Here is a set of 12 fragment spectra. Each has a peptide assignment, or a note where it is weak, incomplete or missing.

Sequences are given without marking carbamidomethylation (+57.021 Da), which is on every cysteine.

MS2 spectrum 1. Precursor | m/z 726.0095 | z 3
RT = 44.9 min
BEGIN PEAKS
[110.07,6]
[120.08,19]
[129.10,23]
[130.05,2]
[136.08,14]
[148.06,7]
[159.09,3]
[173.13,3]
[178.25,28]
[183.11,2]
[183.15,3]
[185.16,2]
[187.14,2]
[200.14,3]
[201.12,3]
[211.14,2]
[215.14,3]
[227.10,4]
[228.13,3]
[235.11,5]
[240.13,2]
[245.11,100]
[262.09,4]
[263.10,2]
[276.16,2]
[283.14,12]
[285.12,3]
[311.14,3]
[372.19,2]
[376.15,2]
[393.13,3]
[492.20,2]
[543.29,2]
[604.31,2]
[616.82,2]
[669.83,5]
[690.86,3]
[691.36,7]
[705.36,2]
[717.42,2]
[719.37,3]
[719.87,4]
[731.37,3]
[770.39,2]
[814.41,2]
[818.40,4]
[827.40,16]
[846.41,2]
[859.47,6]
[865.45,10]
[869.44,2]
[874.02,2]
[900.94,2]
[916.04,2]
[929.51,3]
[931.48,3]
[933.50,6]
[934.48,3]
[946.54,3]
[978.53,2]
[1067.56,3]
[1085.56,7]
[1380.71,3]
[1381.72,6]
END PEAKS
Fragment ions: 148.06 -> y1; 245.11 -> y2; 376.15 -> y3; 946.54 -> b8; 604.31 -> b10^2; 669.83 -> b11^2; 719.37 -> b12^2; 827.40 -> b14^2; 900.94 -> b15^2; 130.05 -> y1-H2O; 227.10 -> y2-H2O; 929.51 -> b8-NH3; 818.40 -> b14-H2O^2; 173.13 -> int. VT-CO; 183.11 -> int. VT-H2O; 187.14 -> int. TL-CO; 200.14 -> int. QV-CO; 201.12 -> int. VT; 215.14 -> int. TL; 228.13 -> int. QV; 235.11 -> int. DF-CO; 262.09 -> int. TC; 263.10 -> int. DF; 393.13 -> int. TCM; 492.20 -> int. TCMV; 120.08 -> immonium F; 719.87 -> b12^2 13C
Possible peptides:
* M(+15.99)TKKQVTLTCMVTDFMPE | very likely
Modified residues: oxidation on M1 | Share of listed intensity explained: 53%

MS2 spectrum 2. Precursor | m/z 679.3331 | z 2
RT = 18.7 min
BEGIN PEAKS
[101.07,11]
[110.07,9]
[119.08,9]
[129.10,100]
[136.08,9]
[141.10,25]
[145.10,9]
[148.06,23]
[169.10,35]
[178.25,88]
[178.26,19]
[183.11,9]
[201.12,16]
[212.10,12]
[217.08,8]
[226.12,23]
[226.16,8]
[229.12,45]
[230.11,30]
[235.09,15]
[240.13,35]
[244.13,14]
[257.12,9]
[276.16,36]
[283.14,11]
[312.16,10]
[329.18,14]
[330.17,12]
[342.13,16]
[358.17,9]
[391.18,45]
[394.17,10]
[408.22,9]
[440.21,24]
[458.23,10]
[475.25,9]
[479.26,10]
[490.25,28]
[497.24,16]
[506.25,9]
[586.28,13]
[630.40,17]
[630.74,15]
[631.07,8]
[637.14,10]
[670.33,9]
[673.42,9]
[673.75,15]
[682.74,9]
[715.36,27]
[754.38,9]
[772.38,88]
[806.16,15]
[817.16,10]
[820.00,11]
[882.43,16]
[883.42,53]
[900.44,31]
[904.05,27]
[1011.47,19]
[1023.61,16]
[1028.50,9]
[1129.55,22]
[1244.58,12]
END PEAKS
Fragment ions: 148.06 -> y1; 276.16 -> y2; 391.18 -> y3; 490.25 -> y4; 715.36 -> y6; 772.38 -> y7; 900.44 -> y8; 1028.50 -> y9; 1129.55 -> y10; 1244.58 -> y11; 229.12 -> b2; 330.17 -> b3; 458.23 -> b4; 586.28 -> b5; 754.38 -> y7-H2O; 882.43 -> y8-H2O; 883.42 -> y8-NH3; 1011.47 -> y9-NH3; 312.16 -> b3-H2O; 440.21 -> b4-H2O; 201.12 -> a2; 670.33 -> p-H2O^2; 212.10 -> int. TQ-H2O; 217.08 -> int. DT; 226.12 -> int. PQ; 230.11 -> int. TQ; 244.13 -> int. DK; 257.12 -> int. QQ; 283.14 -> int. QGP; 358.17 -> int. TQQ; 101.07 -> immonium Q
Possible peptides:
* LDTQQGPQVDKE | near certain
Modified residues: none | Share of listed intensity explained: 52% | Organism: Homo sapiens

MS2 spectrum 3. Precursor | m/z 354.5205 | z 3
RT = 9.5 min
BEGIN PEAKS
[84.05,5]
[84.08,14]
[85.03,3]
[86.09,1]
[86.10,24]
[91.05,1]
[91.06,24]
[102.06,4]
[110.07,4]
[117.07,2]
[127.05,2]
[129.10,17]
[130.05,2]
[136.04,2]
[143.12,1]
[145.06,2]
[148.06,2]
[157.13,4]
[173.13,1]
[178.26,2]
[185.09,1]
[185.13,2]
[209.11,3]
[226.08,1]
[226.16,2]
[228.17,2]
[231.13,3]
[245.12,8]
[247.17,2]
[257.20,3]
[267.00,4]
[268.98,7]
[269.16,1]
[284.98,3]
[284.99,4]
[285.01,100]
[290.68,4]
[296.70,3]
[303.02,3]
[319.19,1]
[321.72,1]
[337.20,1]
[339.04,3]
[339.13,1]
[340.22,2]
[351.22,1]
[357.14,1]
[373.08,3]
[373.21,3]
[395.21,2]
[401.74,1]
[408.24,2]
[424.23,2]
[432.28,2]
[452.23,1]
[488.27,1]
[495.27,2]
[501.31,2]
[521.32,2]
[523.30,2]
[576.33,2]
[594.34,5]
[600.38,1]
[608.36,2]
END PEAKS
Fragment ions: 148.06 -> y1; 245.12 -> y2; 373.21 -> y3; 501.31 -> y4; 600.38 -> y5; 351.22 -> y6^2; 401.74 -> y7^2; 145.06 -> b2; 130.05 -> y1-H2O; 127.05 -> b2-H2O; 117.07 -> a2; 84.05 -> immonium E-H2O; 84.08 -> immonium K-NH3; 102.06 -> immonium E
Possible peptides:
* SGDTTVKKPE | very likely
Modified residues: none | Share of listed intensity explained: 16% | Organism: Homo sapiens

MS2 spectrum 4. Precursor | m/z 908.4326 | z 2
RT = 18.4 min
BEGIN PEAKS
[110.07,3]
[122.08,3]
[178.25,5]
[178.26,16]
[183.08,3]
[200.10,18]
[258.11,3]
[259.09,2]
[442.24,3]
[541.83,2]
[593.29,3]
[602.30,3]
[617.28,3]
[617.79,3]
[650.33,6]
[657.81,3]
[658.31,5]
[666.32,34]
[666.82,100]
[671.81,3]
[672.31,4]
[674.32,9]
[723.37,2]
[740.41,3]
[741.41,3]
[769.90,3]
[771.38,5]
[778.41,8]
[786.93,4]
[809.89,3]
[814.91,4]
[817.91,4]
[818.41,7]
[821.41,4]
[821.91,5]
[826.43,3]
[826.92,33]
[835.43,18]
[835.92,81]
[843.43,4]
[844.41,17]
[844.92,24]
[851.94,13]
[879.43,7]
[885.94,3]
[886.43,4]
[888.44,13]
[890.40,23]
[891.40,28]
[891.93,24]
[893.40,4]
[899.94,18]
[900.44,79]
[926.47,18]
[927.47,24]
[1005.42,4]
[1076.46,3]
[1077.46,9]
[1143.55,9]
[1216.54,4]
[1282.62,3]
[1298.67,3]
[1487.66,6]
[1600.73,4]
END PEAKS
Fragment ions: 674.32 -> y5; 890.40 -> y7; 1005.42 -> y8; 1076.46 -> y9; 666.32 -> y11^2; 200.10 -> b2; 740.41 -> b7; 926.47 -> b9; 258.11 -> y2-H2O; 259.09 -> y2-NH3; 657.81 -> y11-NH3^2; 183.08 -> b2-NH3; 723.37 -> b7-NH3
Possible peptides:
* AQLGDVRADSERQNQE | very likely
Modified residues: none | Share of listed intensity explained: 16% | Organism: Homo sapiens

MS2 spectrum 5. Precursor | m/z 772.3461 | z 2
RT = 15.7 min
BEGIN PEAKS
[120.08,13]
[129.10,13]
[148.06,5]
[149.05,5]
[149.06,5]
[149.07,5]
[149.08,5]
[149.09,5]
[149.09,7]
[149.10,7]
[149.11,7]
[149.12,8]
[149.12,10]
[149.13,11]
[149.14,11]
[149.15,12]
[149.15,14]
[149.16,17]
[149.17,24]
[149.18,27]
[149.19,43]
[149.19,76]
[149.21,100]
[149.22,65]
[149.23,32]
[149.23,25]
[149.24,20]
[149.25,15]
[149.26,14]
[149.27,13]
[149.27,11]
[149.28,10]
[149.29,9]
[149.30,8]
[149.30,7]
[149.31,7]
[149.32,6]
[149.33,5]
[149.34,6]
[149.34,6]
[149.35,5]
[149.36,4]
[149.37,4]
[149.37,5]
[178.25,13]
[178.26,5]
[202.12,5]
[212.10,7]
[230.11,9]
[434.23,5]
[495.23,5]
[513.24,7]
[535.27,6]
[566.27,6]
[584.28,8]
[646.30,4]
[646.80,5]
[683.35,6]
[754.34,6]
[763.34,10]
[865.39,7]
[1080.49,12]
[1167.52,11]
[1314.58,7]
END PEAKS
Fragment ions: 148.06 -> y1; 434.23 -> y4; 535.27 -> y5; 865.39 -> y8; 1080.49 -> y11; 1167.52 -> y12; 1314.58 -> y13; 230.11 -> b2; 212.10 -> b2-H2O; 646.30 -> b13-H2O^2; 202.12 -> a2; 763.34 -> p-H2O^2; 120.08 -> immonium F; 646.80 -> b13-H2O^2 13C
Possible peptides:
* QTFSGGTSQDTKASE | very likely
Modified residues: none | Share of listed intensity explained: 13% | Organism: Homo sapiens

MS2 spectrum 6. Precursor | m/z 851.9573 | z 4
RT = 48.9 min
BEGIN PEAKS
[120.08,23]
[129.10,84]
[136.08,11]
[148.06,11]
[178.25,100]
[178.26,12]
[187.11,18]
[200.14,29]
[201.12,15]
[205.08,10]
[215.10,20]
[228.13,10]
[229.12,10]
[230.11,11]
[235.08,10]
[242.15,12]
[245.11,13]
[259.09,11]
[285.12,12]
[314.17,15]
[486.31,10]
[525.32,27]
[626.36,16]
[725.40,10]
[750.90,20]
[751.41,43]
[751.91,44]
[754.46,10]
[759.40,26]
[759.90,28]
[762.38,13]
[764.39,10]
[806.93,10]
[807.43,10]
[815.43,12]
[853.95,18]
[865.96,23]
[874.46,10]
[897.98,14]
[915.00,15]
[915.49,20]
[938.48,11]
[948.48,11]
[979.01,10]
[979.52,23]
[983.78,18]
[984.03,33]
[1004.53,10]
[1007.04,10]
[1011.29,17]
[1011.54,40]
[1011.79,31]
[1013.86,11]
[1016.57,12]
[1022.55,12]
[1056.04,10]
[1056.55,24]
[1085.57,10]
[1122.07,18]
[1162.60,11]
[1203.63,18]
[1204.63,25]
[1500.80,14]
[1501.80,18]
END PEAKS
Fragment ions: 525.32 -> y5; 626.36 -> y6; 754.46 -> y7; 1203.63 -> y11; 1500.80 -> y14; 750.90 -> y14^2; 915.00 -> y17^2; 979.01 -> y18^2; 1204.63 -> b11-NH3; 120.08 -> immonium F; 915.49 -> y17^2 13C; 979.52 -> y18^2 13C; 1501.80 -> y14 13C
Possible peptides:
* M(+15.99)LKLLDFGSLSNLQVTQPTVGMNFKTPRGPV | toss-up

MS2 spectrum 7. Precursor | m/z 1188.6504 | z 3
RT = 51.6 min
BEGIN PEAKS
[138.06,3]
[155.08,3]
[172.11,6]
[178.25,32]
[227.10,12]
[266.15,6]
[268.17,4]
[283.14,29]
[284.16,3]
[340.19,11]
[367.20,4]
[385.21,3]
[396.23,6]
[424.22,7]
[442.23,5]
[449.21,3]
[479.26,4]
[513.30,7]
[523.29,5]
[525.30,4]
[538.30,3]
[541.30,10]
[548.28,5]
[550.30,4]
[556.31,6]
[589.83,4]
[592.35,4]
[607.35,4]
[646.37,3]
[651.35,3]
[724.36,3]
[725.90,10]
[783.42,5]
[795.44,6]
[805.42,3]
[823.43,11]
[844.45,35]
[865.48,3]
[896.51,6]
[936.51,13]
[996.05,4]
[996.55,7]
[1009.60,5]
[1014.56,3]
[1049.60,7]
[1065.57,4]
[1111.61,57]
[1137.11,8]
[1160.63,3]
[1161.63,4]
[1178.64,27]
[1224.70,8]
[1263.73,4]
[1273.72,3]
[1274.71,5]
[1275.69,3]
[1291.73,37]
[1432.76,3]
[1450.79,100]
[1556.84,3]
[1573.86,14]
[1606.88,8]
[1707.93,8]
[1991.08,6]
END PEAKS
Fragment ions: 844.45 -> y8; 1014.56 -> y10; 1111.61 -> y11; 556.31 -> y11^2; 1224.70 -> y12; 1450.79 -> y14; 725.90 -> y14^2; 1606.88 -> y16; 1707.93 -> y17; 1991.08 -> y20; 996.05 -> y20^2; 1137.11 -> y23^2; 268.17 -> b3; 396.23 -> b4; 592.35 -> b6; 865.48 -> b9; 936.51 -> b10; 1049.60 -> b11; 1178.64 -> b12; 1291.73 -> b13; 1573.86 -> b16; 996.55 -> y10-H2O; 795.44 -> y16-NH3^2; 1160.63 -> b12-H2O; 1273.72 -> b13-H2O; 1556.84 -> b16-NH3; 1263.73 -> a13; 155.08 -> int. PG; 227.10 -> int. PE; 266.15 -> int. PSV-H2O; 283.14 -> int. PGQ; 284.16 -> int. PSV; 340.19 -> int. ELP; 385.21 -> int. PSVT; 442.23 -> int. PSVTG; 479.26 -> int. PGQPV; 523.29 -> int. PGLPSA; 541.30 -> int. PVATTA; 550.30 -> int. PGQPVA; 607.35 -> int. PELPGL; 1161.63 -> b12-H2O 13C
Possible peptides:
* LPGQPVATTALELPGQPSVTGVPELPGLPSATRALE | very likely
Modified residues: none | Share of listed intensity explained: 79% | Organism: Homo sapiens

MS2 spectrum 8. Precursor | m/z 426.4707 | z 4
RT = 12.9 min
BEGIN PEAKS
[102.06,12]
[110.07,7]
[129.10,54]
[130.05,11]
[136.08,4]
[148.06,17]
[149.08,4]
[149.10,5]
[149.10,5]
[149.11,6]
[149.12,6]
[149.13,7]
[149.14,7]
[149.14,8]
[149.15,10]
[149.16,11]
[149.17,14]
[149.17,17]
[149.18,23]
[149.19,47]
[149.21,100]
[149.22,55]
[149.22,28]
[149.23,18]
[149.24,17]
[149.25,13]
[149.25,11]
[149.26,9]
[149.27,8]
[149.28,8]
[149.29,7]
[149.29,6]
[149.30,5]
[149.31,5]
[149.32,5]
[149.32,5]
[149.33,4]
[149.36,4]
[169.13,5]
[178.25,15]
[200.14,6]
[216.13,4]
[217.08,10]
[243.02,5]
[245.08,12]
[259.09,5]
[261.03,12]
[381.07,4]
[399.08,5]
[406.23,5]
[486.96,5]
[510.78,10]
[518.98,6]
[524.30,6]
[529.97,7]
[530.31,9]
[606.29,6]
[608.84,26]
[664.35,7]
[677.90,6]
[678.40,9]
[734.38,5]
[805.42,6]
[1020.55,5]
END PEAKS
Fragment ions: 148.06 -> y1; 606.29 -> y5; 734.38 -> y6; 805.42 -> y7; 1020.55 -> y9; 510.78 -> y9^2; 608.84 -> y11^2; 406.23 -> y11^3; 130.05 -> y1-H2O; 217.08 -> y2-H2O; 664.35 -> y12-H2O^2; 102.06 -> immonium E
Possible peptides:
* IDEEPVSKAKQSRSE | very likely
Modified residues: none | Share of listed intensity explained: 15% | Organism: Homo sapiens

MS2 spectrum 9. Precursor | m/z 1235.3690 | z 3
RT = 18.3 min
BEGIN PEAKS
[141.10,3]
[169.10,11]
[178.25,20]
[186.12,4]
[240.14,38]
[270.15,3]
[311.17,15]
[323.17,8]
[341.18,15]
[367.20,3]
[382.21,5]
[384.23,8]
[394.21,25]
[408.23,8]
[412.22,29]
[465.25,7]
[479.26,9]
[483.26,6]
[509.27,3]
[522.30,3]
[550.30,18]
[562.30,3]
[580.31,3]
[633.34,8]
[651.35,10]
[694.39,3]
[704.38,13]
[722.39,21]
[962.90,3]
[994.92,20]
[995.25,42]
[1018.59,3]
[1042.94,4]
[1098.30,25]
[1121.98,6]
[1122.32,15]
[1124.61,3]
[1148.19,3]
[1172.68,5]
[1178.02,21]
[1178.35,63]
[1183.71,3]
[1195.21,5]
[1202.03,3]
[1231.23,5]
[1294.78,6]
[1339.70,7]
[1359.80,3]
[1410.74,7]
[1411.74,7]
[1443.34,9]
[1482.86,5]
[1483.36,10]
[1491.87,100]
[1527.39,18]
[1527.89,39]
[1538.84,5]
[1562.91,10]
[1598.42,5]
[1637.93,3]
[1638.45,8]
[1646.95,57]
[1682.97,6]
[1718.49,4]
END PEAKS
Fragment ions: 1124.61 -> y11; 1339.70 -> y14; 1410.74 -> y15; 1538.84 -> y16; 1195.21 -> y24^2; 1294.78 -> y26^2; 1443.34 -> y29^2; 1491.87 -> y30^2; 1527.39 -> y31^2; 1562.91 -> y32^2; 1598.42 -> y33^2; 1646.95 -> y34^2; 1178.02 -> y37^3; 270.15 -> b3; 341.18 -> b4; 412.22 -> b5; 509.27 -> b6; 580.31 -> b7; 651.35 -> b8; 722.39 -> b9; 1482.86 -> y30-H2O^2; 1483.36 -> y30-NH3^2; 1637.93 -> y34-H2O^2; 1638.45 -> y34-NH3^2; 323.17 -> b4-H2O; 394.21 -> b5-H2O; 562.30 -> b7-H2O; 633.34 -> b8-H2O; 704.38 -> b9-H2O; 1231.23 -> b27-H2O^2; 384.23 -> a5; 694.39 -> a9; 141.10 -> int. AP-CO; 169.10 -> int. AP; 240.14 -> int. APA; 311.17 -> int. APAA; 408.23 -> int. PAAPA; 479.26 -> int. PAAPAA; 1178.35 -> y37^3 13C; 1411.74 -> y15 13C; 1527.89 -> y31^2 13C
Possible peptides:
* TAPAAPAAAPPAEKAPVKKKAAKKAGGTPRKASGPPVSE | very likely
Modified residues: none | Share of listed intensity explained: 75% | Organism: Homo sapiens

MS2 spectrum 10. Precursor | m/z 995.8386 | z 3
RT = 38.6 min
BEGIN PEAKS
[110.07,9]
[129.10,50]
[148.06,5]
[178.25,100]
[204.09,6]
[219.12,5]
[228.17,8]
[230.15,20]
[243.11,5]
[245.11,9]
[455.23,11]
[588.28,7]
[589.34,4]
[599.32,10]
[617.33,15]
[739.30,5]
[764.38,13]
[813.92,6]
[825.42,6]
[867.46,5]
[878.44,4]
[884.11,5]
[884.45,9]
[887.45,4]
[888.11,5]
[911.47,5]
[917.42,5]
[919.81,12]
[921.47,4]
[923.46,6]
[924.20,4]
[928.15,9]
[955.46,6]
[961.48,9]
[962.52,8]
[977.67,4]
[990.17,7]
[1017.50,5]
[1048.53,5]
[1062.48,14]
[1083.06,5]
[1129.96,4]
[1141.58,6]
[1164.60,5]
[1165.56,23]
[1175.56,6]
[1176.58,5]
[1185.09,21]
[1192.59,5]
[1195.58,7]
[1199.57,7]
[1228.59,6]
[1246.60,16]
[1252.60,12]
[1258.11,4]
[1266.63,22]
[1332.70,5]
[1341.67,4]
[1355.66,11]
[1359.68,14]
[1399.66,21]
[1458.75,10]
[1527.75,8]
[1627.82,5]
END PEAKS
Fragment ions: 148.06 -> y1; 455.23 -> y4; 825.42 -> y7; 1165.56 -> y10; 1252.60 -> y11; 1399.66 -> y12; 1527.75 -> y13; 764.38 -> y13^2; 813.92 -> y14^2; 962.52 -> y17^2; 1048.53 -> y19^2; 1141.58 -> y21^2; 1185.09 -> y22^2; 1266.63 -> y23^2; 887.45 -> y24^3; 617.33 -> b5; 1062.48 -> b10; 1175.56 -> b11; 588.28 -> b11^2; 1246.60 -> b12; 1359.68 -> b13; 1458.75 -> b14; 867.46 -> b16^2; 1176.58 -> y22-NH3^2; 1258.11 -> y23-NH3^2; 599.32 -> b5-H2O; 1228.59 -> b12-H2O; 1341.67 -> b13-H2O; 589.34 -> a5; 990.17 -> p-NH3^3; 228.17 -> int. VK; 230.15 -> int. TK; 243.11 -> int. QN; 110.07 -> immonium H
Possible peptides:
* (-17.03)-QITKYSGEGDLAIVKFSPNEQNKHIGE | near certain
Modified residues: cyclisation to pyroglutamate on the N-terminus | Share of listed intensity explained: 52% | Organism: Staphylococcus aureus

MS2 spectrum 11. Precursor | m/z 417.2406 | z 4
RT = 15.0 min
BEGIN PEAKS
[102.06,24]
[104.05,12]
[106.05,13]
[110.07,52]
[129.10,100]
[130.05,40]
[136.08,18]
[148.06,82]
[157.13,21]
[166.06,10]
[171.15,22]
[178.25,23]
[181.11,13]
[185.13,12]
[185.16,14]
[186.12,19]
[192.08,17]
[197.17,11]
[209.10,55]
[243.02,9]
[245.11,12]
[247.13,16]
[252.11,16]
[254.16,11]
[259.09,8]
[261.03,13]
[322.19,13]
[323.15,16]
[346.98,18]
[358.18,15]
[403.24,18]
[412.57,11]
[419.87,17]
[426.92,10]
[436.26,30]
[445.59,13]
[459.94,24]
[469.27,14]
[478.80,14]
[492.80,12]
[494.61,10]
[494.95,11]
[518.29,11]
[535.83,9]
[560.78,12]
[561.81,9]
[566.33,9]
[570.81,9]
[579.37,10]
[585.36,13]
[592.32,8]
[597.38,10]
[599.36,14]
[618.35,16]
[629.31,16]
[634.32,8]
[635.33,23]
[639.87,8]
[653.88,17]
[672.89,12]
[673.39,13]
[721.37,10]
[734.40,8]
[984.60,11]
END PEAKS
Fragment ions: 148.06 -> y1; 247.13 -> y2; 566.33 -> y10^2; 672.89 -> y12^2; 494.61 -> y13^3; 518.29 -> y14^3; 185.13 -> b2; 322.19 -> b3; 618.35 -> b11^2; 412.57 -> b11^3; 653.88 -> b12^2; 130.05 -> y1-H2O; 157.13 -> a2; 323.15 -> int. AHN; 102.06 -> immonium E; 110.07 -> immonium H; 494.95 -> y13^3 13C; 673.39 -> y12^2 13C
Possible peptides:
* IAHNVSSKNRKAIVE | near certain
Modified residues: none | Share of listed intensity explained: 34% | Organism: Homo sapiens

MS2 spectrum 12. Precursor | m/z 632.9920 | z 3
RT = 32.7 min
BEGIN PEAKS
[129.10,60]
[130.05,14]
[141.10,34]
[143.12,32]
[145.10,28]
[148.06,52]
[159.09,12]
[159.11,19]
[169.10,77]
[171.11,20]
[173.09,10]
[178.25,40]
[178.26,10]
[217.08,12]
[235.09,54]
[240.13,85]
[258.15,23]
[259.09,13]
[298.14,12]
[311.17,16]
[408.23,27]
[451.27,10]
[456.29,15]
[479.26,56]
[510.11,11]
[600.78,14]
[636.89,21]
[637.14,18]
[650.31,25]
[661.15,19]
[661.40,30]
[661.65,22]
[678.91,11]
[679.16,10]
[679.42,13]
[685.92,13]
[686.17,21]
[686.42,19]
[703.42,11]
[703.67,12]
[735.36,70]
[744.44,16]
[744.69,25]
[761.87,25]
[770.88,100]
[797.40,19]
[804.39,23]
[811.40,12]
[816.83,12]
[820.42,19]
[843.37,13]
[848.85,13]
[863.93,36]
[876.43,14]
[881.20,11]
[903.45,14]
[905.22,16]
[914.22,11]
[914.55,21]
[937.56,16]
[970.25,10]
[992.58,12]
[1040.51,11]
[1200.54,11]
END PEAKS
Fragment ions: 148.06 -> y1; 804.39 -> y7; 903.45 -> y8; 1040.51 -> y9; 1200.54 -> y10; 600.78 -> y10^2; 650.31 -> y11^2; 735.36 -> y13^2; 770.88 -> y14^2; 820.42 -> y15^2; 863.93 -> y16^2; 171.11 -> b2; 258.15 -> b3; 797.40 -> b16^2; 130.05 -> y1-H2O; 240.13 -> b3-H2O; 679.42 -> b8-H2O; 143.12 -> a2
Possible peptides:
* GLSVAGIVCHVGKAEDRE | near certain
Modified residues: only the fixed ones | Share of listed intensity explained: 38% | Organism: Homo sapiens

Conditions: The sample under study is from Homo sapiens. Experimental condition: material: cell lysate affinity pull-down; extract: anti-HA pull-down. The enzyme used for digestion was Glu-C. Acquired on Orbitrap Fusion Lumos with HCD.